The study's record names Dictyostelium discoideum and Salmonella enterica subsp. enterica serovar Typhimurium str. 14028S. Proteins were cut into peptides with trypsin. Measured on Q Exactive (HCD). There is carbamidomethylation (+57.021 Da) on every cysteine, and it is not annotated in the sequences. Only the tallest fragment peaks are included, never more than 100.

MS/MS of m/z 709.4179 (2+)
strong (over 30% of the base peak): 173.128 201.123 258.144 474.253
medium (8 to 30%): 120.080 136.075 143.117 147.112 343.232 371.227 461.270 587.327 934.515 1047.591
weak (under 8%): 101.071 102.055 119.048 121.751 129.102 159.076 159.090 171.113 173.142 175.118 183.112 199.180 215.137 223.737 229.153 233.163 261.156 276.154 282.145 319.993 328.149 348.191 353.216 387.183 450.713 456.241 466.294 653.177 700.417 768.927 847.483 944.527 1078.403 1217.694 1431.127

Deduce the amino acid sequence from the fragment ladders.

The precursor, m/z 709.4179 with charge state 2+, has neutral mass 1416.821 Da.

y ions: C-terminus first, starting mass water plus a proton (19.018):
y1 147.112: +128.094 = K
y2 276.154: +129.042 = E
y4 474.253: +198.099 = perhaps P + T (order unknown)
y5 587.327: +113.074 = L/I
y6 700.417: +113.090 = L/I
y7 847.483: +147.066 = F
y8 934.515: +87.032 = S
y9 1047.591: +113.076 = L/I
y11 1217.694: +170.103 = perhaps A + V, or G + L/I (order unknown)
Gap between the last y ion and the whole peptide (MH+): 200.13 = perhaps L/I + S, or T + V (order unknown)

Here is the b series, read from the N-terminus and starting from a proton (1.007):
b2 201.123: +200.116 = perhaps L/I + S, or T + V (order unknown)
b3 258.144: +57.021 = G
b4 371.227: +113.083 = L/I

Result: <200.116>GLLSFLL<198.099>EK, incomplete where a mass is shown. Any L could be I.

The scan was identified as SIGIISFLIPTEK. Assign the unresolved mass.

200.116 = SI (calculated 200.116)
198.099 = PT (calculated 198.100)
Its calculated mass is 1416.823 Da, and the precursor gives 1416.821.

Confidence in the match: confident, 99%
Interpreted peaks:
| m/z | ion |
|---|---|
| 102.055 | immonium E |
| 120.080 | immonium F |
| 129.102 | y1-H2O |
| 143.117 | int IG-CO |
| 147.112 | y1 |
| 171.113 | int IG |
| 173.128 | a2 |
| 183.112 | b2-H2O |
| 201.123 | b2 |
| 258.144 | b3 |
| 276.154 | y2 |
| 328.149 | int PTE |
| 343.232 | a4 |
| 348.191 | int ISF |
| 353.216 | b4-H2O |
| 371.227 | b4 |
| 456.241 | y4-H2O |
| 461.270 | int IISF |
| 466.294 | b5-H2O |
| 474.253 | y4 |
| 587.327 | y5 |
| 700.417 | y6 |
| 847.483 | y7 |
| 934.515 | y8 |
| 1047.591 | y9 |
| 1217.694 | y11 |